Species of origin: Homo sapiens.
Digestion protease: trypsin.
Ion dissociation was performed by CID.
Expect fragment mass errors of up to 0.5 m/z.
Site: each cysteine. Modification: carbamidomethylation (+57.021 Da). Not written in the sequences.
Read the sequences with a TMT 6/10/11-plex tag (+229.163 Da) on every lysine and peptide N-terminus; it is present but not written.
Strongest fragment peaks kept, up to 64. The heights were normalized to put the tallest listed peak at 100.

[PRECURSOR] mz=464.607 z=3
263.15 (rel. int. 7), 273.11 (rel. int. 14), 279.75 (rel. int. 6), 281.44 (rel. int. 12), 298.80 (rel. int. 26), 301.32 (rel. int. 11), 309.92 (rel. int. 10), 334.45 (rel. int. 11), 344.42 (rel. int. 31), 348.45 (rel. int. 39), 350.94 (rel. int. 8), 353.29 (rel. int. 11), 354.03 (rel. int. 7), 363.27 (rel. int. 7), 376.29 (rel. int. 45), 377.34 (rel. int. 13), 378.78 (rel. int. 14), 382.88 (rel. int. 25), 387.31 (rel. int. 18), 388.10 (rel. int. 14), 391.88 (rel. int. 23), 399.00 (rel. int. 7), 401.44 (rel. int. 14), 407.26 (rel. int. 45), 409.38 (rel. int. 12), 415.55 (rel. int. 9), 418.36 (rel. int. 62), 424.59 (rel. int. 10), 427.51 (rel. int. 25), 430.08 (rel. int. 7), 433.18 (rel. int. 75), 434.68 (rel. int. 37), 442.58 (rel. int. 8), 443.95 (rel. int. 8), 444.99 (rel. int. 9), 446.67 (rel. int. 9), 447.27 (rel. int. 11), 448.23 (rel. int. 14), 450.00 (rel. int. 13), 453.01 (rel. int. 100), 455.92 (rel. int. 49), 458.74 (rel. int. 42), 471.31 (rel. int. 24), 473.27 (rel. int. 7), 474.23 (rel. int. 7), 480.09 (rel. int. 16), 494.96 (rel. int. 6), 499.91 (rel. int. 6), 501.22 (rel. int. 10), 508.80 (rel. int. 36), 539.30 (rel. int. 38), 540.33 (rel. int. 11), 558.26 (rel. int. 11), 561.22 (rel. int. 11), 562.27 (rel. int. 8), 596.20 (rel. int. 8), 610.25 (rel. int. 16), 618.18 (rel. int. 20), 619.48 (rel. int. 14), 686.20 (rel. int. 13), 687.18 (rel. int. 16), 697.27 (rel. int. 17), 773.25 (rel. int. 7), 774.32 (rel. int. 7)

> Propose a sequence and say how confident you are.
SHAAVSAYK [firm]

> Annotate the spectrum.
b3²⁺: 263.15
b4²⁺: 298.80
b5²⁺: 348.45
y1: 376.29
y1 13C: 377.34
b6²⁺: 391.88
y5²⁺: 399.00
b7-H2O²⁺: 418.36
b7²⁺: 427.51
y6²⁺: 434.68
precursor-H2O³⁺: 458.74
b8-H2O²⁺: 499.91
b8²⁺: 508.80
y2: 539.30
y2 13C: 540.33
b4: 596.20
y3: 610.25
y4: 697.27

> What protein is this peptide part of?
Peptidyl-tRNA hydrolase 2, mitochondrial (PTRH2, Q9Y3E5), residues 87 to 95.

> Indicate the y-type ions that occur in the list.
y1, y2, y3, y4, y5 and y6.

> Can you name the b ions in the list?
b3, b4, b5, b6, b7 and b8.

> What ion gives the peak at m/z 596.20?
m/z 596.20 corresponds to b4, i.e. the first 4 residues (SHAA), charge 1+.